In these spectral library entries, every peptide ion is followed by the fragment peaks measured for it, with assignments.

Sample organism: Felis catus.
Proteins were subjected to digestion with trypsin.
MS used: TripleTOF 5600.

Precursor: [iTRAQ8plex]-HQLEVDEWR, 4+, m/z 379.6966
101.069	11	immonium Q
110.071	27	immonium H
112.086	10	immonium R-NH3
130.065	22	?
132.079	17	?
136.074	38	?
141.102	17	?
143.104	11	?
145.107	21	?
149.116	9	?
154.047	12	?
157.098	14	?
158.087	42	?
159.092	65	immonium W
160.088	22	?
162.093	22	?
163.096	28	?
163.114	11	?
170.062	10	?
174.131	14	?
175.118	53	y1
175.130	10	?
183.110	12	?
187.085	11	?
201.183	26	?
203.180	10	?
219.191	17	?
266.129	13	?
275.127	10	?
277.140	9	?
288.203	11	?
299.156	18	?
304.218	7	?
305.210	41	tag ion
323.229	7	?
324.159	7	?
327.149	14	?
344.169	10	y2-NH3
344.184	10	?
350.142	7	?
361.196	74	y2
362.254	7	?
414.261	14	?
414.280	19	a1
424.280	7	?
436.242	25	?
442.265	100	?
442.270	14	b1
451.326	16	?
459.295	28	?
472.237	22	y3-H2O
490.241	17	y3
490.259	15	?
509.293	6	?
534.249	6	?
570.239	6	?
570.320	11	?
570.323	32	b2
570.354	6	?
573.378	4	?
605.261	15	y4
638.398	12	?
683.409	14	b3
798.472	4	?
ID confidence: good

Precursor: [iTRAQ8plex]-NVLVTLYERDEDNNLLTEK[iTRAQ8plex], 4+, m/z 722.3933
110.071	16	?
136.075	13	immonium Y
139.085	16	?
143.103	20	?
145.102	17	?
147.108	12	?
201.184	41	?
203.112	12	?
203.182	21	?
219.193	40	?
219.203	22	?
221.189	24	?
223.201	15	?
231.100	12	int TE
323.218	13	?
419.231	19	?
419.253	54	b1
419.281	12	?
450.323	12	?
451.313	100	y1
490.337	16	a2
518.300	18	?
518.321	84	b2
562.346	17	y2-H2O
580.348	44	?
580.373	19	?
631.377	19	?
631.401	54	b3
631.433	17	?
681.402	69	y3
681.444	21	?
682.388	14	?
682.422	16	?
705.411	12	?
730.499	15	?
731.474	17	?
776.471	23	y4-H2O
794.470	24	?
794.502	32	y4
813.531	23	?
831.539	13	b5
936.518	12	?
939.515	12	?
976.514	23	?
976.994	12	?
981.994	13	b14-NH3^2
990.484	31	?
990.508	72	b14^2
990.991	43	?
991.025	13	?
1033.044	15	?
1036.414	23	?
1047.040	18	b15^2
1121.503	16	?
1217.542	14	?
1250.550	24	?
1348.658	18	?
1349.594	13	?
1447.709	20	?
1462.731	15	?
1507.844	12	b10
1636.885	15	b11
1751.928	50	b12
1865.966	54	b13
ID confidence: firm

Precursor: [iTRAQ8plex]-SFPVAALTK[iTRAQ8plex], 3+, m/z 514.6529
110.071	33	?
130.065	15	?
136.077	13	?
139.089	19	?
141.094	17	?
143.097	14	?
143.109	24	?
145.098	15	?
145.110	20	?
147.113	15	?
149.118	17	?
159.090	47	?
161.110	11	?
163.097	11	?
175.118	20	?
201.183	56	?
203.182	28	?
205.190	31	?
219.192	36	?
221.194	23	?
223.202	19	?
268.168	15	y2-NH3^2
289.216	23	?
305.203	26	?
305.204	17	?
305.216	19	tag ion
319.237	14	?
323.171	12	?
323.216	12	?
362.235	17	?
374.235	32	?
392.244	38	b1
404.285	11	?
418.290	27	?
418.309	20	?
420.232	21	?
451.309	35	?
451.326	52	y1
459.324	20	?
476.319	11	?
491.313	11	?
511.313	25	a2
521.298	36	b2-H2O
539.286	17	?
539.316	100	b2
546.360	14	?
548.328	12	?
552.357	31	y2
552.378	18	?
562.342	11	?
564.395	15	?
567.289	12	?
567.320	13	?
636.365	17	b3
661.386	12	?
665.449	13	y3
707.445	11	a4
719.404	11	?
733.439	13	?
735.422	24	?
735.443	33	b4
806.484	25	b5
877.530	14	?
892.491	13	?
ID confidence: firm

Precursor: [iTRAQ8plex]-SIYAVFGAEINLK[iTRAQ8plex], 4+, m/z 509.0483
129.066	17	int GA
136.075	62	immonium Y
143.100	10	?
143.109	19	?
145.109	11	?
147.111	18	?
183.112	10	?
200.143	8	?
201.086	10	int AE
201.184	34	?
203.182	17	?
205.097	31	int FG
205.195	13	?
211.183	8	?
215.133	9	?
219.149	8	?
219.197	27	?
221.195	16	?
223.201	9	?
229.120	9	?
235.109	12	?
239.180	9	?
245.083	7	?
258.107	10	int GAE
276.131	8	int FGA
276.142	9	?
305.204	8	?
305.216	16	?
339.165	7	?
341.149	10	?
344.147	11	?
374.232	53	?
392.239	50	b1
392.255	21	?
405.172	11	int FGAE
418.295	12	?
419.258	30	?
451.315	100	y1
468.271	8	?
477.338	15	a2
487.312	23	b2-H2O
490.331	13	?
505.323	59	b2
505.345	19	?
518.316	16	?
518.343	15	?
519.306	9	?
531.377	8	?
532.389	8	?
564.396	27	y2
580.352	8	?
631.410	10	?
640.396	12	a3
661.411	11	y3-NH3
668.387	75	b3
678.436	20	y3
711.430	10	a4
724.414	7	?
727.490	7	?
739.409	45	?
739.433	63	b4
739.463	15	?
838.461	12	?
838.509	20	?
ID confidence: firm